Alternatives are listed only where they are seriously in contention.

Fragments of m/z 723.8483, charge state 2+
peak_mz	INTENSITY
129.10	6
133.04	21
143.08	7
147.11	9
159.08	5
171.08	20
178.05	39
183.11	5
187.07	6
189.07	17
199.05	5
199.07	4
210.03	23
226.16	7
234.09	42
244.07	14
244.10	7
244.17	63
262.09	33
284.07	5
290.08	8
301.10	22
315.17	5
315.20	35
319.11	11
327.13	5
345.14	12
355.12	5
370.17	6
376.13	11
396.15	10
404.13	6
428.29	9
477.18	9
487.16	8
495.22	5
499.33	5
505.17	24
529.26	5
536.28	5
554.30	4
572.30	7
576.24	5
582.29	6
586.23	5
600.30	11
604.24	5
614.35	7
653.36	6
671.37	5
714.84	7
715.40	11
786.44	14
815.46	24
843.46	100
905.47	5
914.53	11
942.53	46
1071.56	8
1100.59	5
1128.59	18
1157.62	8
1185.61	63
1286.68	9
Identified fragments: {"147.11": "y1", "244.17": "y2", "315.20": "y3", "428.29": "y4", "499.33": "y5", "614.35": "y6", "715.40": "y7", "786.44": "y8", "843.46": "y9", "942.53": "y10", "1071.56": "y11", "1128.59": "y12", "1185.61": "y13", "262.09": "b2", "319.11": "b3", "376.13": "b4", "505.17": "b5", "604.24": "b6", "129.10": "y1-18", "226.16": "y2-18", "244.07": "b2-18", "301.10": "b3-18", "487.16": "b5-18", "586.23": "b6-18", "133.04": "a1", "234.09": "a2", "477.18": "a5", "714.84": "parent-18^2+", "159.08": "internal-TG", "187.07": "internal-GE", "345.14": "internal-TGGE"}
Call: C[Carbamidomethyl]TGGEVGATS[Formyl]ALAPK (85%) or anything else (15%)
Modified residues: carbamidomethylation on C1 and formylation on S10 | Molecular formula: C59H99N17O23S | Calculated monoisotopic mass: 1445.6820 Da | Share of listed intensity explained: 68% | Bond coverage: 13 of 14 | Protein match: Large ribosomal subunit protein uL11 (Rpl12, P35979) | Position in protein: 17-31 | Taxon: Mus musculus | Precursor neutral mass: 1445.682 Da | Order taken from the database: C1-T2

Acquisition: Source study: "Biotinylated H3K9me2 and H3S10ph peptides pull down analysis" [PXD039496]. Species of origin: Mus musculus. Conditions of this sample: strain: EGFP-SSC cell line; material: spermatogonial stem cell lysate; treatment: H3K9me2 peptide bait; time: 48 h differentiation co-culture; extract: biotin-streptavidin peptide pull-down, on-bead digest. Proteins were cut into peptides with trypsin. Which instrument? Orbitrap Fusion Lumos. Fragment peaks have been charge-reduced to 1+ wherever their charge could be determined.